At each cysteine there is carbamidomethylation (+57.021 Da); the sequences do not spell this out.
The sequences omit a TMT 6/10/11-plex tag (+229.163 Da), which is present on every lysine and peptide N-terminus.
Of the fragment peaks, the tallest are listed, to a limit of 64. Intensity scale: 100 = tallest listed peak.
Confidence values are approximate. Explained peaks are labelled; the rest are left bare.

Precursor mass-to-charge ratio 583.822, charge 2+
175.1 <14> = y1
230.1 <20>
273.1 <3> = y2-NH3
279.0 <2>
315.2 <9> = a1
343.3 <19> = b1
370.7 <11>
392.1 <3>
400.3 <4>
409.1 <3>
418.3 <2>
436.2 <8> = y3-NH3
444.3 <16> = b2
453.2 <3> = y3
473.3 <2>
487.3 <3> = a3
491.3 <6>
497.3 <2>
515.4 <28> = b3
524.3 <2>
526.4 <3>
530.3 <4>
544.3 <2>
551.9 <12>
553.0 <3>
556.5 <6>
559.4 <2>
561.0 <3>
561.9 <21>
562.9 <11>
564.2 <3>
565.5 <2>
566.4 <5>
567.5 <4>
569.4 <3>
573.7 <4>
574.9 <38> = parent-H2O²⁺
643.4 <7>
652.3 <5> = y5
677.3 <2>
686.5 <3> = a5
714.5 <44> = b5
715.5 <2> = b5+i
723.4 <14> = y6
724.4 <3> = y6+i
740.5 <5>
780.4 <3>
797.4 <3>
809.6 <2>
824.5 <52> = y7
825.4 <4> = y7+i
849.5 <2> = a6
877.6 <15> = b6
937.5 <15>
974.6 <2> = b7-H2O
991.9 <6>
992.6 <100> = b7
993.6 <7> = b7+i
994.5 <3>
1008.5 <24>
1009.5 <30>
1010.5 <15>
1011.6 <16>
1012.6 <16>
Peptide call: LTAAQYDR
Reliability: secure
Chemical formula: C48[13C]4H84N13[15N]O16
Backbone bonds with an ion: 6 of 7
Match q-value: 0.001
Source protein: Periplakin (Ppl, Q9R269)
Taxon: Mus musculus
Neutral mass: 1165.629 Da
Order not fixed by the main ion series: A4-Q5

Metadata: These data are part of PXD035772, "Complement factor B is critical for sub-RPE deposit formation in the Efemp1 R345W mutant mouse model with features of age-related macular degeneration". The specimen is from Mus musculus. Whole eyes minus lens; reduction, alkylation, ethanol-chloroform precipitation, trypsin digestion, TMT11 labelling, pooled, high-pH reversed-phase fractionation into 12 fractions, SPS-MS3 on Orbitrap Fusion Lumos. Digestion protease: trypsin. Instrument used: Orbitrap Fusion Lumos. Fragmentation used: CID. Fragment m/z values are accurate only to about 0.5.